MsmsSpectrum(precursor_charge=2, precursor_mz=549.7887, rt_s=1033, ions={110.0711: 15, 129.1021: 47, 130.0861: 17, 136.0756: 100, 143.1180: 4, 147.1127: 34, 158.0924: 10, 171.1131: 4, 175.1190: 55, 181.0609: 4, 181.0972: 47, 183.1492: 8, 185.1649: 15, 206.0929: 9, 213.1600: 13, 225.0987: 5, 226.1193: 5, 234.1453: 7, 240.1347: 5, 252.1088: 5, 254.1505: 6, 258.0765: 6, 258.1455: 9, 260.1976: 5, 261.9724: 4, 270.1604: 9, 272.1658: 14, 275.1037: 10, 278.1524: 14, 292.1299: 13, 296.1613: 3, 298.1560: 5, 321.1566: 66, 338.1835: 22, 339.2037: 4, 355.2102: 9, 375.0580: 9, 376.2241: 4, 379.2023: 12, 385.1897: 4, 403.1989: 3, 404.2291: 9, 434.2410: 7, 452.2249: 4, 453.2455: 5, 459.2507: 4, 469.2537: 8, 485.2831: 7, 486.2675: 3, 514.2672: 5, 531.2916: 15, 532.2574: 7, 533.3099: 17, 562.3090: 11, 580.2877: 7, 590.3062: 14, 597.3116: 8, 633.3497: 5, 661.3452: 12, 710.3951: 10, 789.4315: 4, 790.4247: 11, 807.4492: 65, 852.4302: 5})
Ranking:
#1 YQPLQNHAK (confident, 99%)
Modified residues: none
Calculated mass: 1097.5618 Da
Mass error: +1.0 ppm
Explained intensity: 48%
Backbone bonds with an ion: 6 of 8
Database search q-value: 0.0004
Source protein: LINE-1 retrotransposable element ORF1 protein (L1RE1, Q9UN81)
Species: Homo sapiens
Order taken from the database: Y1-Q2, H7-A8
Fragment annotation:
147.1127: y1+
355.2102: y3+
469.2537: y4+
597.3116: y5+
710.3951: y6+
807.4492: y7+
404.2291: y7++
292.1299: b2+
129.1021: y1-H2O+
130.0861: y1-NH3+
338.1835: y3-NH3+
452.2249: y4-NH3+
580.2877: y5-NH3+
790.4247: y7-NH3+
275.1037: b2-NH3+
339.2037: internal QPL
453.2455: internal PLQN
590.3062: internal PLQNH
661.3452: internal PLQNHA
110.0711: H immonium
136.0756: Y immonium

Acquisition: The sample was sourced from Homo sapiens. Sample details: strain: HEK293T; material: cells; genotype: overexpression of Flag-tagged Amuc_2172; treatment: bait: Flag-Amuc_2172; extract: anti-Flag immunoprecipitation. Enzymatic digestion was performed using trypsin. Which instrument and fragmentation? Orbitrap Fusion Lumos and HCD.